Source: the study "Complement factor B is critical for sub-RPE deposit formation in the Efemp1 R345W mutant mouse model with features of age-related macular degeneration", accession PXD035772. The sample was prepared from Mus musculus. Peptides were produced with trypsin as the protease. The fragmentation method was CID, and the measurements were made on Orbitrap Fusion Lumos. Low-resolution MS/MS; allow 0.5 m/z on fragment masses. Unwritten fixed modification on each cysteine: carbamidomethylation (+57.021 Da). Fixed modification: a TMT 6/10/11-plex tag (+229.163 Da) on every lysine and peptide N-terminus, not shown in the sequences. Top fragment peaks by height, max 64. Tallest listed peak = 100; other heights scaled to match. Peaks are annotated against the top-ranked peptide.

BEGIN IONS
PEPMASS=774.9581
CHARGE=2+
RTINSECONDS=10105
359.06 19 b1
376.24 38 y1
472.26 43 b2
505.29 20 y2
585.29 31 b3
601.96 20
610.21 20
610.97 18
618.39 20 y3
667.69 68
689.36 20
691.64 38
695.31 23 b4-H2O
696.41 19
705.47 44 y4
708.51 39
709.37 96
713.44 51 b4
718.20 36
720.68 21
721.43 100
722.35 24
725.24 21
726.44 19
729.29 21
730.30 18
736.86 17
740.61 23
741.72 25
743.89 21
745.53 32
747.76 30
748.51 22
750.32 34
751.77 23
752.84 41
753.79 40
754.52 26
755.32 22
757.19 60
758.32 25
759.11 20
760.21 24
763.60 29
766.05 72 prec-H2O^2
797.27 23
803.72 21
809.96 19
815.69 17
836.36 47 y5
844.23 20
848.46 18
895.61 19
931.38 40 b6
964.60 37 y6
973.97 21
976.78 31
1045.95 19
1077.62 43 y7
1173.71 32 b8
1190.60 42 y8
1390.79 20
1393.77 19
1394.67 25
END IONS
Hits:
1. ELLQMSLEK (99%)
Modifications: only the fixed ones | Elemental formula: C63[13C]8H123N13[15N]2O20S | Monoisotopic mass: 1547.8999 Da | Precursor mass error: +1.2 ppm | Share of listed intensity explained: 30% | Species: Mus musculus